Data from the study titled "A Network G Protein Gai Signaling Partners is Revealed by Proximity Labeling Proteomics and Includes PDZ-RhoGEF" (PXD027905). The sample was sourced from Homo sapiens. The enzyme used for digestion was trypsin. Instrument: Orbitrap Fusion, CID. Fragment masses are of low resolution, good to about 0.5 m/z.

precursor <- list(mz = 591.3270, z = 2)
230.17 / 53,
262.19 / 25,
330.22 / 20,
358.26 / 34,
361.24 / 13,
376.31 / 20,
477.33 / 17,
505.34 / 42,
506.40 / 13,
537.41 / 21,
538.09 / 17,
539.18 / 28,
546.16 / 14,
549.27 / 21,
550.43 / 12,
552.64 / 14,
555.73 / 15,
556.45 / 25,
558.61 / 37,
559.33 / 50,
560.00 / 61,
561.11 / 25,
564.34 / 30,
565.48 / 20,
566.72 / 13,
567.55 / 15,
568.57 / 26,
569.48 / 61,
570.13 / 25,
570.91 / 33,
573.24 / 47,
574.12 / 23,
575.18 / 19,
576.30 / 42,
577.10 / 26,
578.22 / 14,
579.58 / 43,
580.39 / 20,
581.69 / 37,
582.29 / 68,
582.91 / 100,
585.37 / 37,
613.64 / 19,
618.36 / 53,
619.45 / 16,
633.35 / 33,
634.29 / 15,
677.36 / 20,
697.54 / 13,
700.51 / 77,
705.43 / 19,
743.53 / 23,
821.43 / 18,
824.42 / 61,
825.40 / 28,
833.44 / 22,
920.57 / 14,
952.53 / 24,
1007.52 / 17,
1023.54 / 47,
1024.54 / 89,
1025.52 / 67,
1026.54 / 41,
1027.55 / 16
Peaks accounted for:
* 262.19 = y2
* 330.22 = a1
* 358.26 = b1
* 477.33 = a2 or y4
* 505.34 = b2
* 506.40 = b2 isotope
* 564.34 = y5
* 582.29 = precursor-18^2
* 618.36 = b3
* 619.45 = b3 isotope
* 677.36 = y6
* 705.43 = b4
* 824.42 = y7
* 825.40 = y7 isotope
* 833.44 = b5
* 920.57 = b6
* 1007.52 = b7
Sequence: [TMT6plex]-QFISQSSR (0.99)
Elemental formula: C48[13C]4H85N14[15N]O16
Matched intensity: 25%
Backbone bonds with an ion: 7 of 7
Taxon: Homo sapiens
Precursor neutral mass: 1180.639 Da
Order not shown by the fragments: none